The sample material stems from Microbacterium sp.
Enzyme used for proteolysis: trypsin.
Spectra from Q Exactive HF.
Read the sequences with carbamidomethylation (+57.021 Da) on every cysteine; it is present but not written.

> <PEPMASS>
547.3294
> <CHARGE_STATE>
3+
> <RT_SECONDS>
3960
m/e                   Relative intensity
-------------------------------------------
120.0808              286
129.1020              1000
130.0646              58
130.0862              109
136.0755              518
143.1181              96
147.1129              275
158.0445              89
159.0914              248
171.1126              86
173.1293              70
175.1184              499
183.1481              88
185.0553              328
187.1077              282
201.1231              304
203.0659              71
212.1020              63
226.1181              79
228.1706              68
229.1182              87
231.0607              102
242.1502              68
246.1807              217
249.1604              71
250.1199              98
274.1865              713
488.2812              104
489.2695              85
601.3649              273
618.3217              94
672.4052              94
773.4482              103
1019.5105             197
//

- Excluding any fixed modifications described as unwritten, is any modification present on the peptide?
  No, none to report.

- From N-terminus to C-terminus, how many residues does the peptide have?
  Its length is 15 residues.

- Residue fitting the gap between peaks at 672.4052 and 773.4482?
  Observed difference: 101.0430. Matching residue: threonine (T). Residue mass: 101.0477.

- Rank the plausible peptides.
  KVPLSTLQTALVDVR
Posterior probability: 99%

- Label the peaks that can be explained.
  175.12: y1
274.19: y2
488.28: y4
601.36: y5
672.41: y6
773.45: y7
228.17: b2